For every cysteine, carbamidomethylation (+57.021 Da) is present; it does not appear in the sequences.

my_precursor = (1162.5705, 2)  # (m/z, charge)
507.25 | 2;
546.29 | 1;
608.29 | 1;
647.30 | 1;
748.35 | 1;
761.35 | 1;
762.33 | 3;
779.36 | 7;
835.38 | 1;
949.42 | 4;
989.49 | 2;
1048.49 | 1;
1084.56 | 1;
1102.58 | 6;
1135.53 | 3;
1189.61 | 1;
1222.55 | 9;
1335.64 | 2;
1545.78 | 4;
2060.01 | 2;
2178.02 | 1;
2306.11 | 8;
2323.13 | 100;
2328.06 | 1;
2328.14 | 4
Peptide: TYIETGNPLISSVNSSDADNVK
ID confidence: confident
Competing matches: none in contention
Share of listed intensity explained: 31%
Bond coverage: 13 of 21
Protein match: Uncharacterized protein (D1632_13200, A0A3M7L9A7)
Location: 144-165
Protein's organism: Chryseobacterium nematophagum
Measured neutral mass: 2323.126 Da
Order not shown by the fragments: T1-Y2, I3-E4, G6-N7, P8-L9, S16-D17, A18-V21
Marked peaks: 546.29 is y5 | 748.35 is y7 | 835.38 is y8 | 949.42 is y9 | 1048.49 is y10 | 1135.53 is y11 | 1222.55 is y12 | 1335.64 is y13 | 1545.78 is y15 | 2060.01 is y20 | 507.25 is b4 | 608.29 is b5 | 779.36 is b7 | 989.49 is b9 | 1102.58 is b10 | 1189.61 is b11 | 2178.02 is b21 | 647.30 is b6-18 | 761.35 is b7-18 | 762.33 is b7-17

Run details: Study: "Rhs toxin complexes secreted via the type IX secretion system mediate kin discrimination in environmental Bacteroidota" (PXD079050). The sample was sourced from Chryseobacterium nematophagum. Overnight culture supernatants were filtered and proteins precipitated with TCA, then digested with trypsin by FASP. Peptides were run by nanoLC on a C18 Aurora column coupled to a timsTOF HT in DDA-PASEF mode. Sample conditions: material: culture supernatant (secreted proteins); genotype: wild type; time: overnight culture; extract: TCA precipitation. Protein digestion was performed with trypsin. The data come from timsTOF HT.